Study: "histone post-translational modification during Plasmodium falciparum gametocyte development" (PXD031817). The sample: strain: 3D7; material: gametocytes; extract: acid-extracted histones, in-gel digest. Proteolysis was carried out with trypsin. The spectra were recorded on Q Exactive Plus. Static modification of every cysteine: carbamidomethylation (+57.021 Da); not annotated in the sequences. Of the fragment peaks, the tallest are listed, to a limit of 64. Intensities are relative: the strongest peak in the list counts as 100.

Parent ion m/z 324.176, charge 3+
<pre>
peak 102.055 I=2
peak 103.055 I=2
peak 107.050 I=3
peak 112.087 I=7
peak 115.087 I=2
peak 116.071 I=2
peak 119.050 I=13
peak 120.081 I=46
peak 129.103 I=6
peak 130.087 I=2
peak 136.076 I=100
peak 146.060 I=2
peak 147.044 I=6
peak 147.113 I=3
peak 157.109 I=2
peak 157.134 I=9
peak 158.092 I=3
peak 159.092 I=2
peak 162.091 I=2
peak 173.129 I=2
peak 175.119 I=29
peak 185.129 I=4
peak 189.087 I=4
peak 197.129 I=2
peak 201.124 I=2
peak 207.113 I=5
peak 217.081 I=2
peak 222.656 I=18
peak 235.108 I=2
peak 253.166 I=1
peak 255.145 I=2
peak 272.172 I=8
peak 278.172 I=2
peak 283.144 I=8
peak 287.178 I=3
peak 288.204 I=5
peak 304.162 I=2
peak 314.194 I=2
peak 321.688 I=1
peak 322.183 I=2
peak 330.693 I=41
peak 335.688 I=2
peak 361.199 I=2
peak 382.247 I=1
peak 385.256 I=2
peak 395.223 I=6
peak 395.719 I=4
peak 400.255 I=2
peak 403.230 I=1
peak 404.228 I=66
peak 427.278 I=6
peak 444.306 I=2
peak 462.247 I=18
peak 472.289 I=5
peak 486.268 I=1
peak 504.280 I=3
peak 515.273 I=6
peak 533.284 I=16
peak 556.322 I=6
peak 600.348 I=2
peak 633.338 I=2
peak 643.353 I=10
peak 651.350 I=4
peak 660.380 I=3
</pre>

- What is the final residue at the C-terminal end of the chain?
  It is arginine (R).

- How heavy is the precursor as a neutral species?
  Multiplying (m/z − 1.00728) by 3 gives a neutral mass of 969.506 Da.

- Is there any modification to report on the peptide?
  Modifications to report: none.

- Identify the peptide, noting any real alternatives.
  YFSELRR
Probability: 99%

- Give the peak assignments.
  immonium Y 136.076, y6++ 404.228, immonium F 120.081, y5++ 330.693, y1+ 175.119, y3++ 222.656, y5-NH3+ 643.353, a2+ 283.144, immonium R-NH3 112.087, y6-H2O++ 395.223, y3-NH3+ 427.278, y4-NH3+ 556.322, int FS-CO 207.113, y6-NH3++ 395.719, int SE-CO 189.087, y5+ 660.380, y4++ 287.178, y1-NH3+ 158.092, int SE 217.081, int FS 235.108, y2-NH3+ 314.194, y4-H2O++ 278.172, y5-NH3++ 322.183, y3+ 444.306, y1-H2O+ 157.109, immonium E 102.055, y5-H2O++ 321.688, int SELR 486.268

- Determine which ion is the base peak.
  m/z 136.076 represents immonium Y, namely the immonium ion of tyrosine.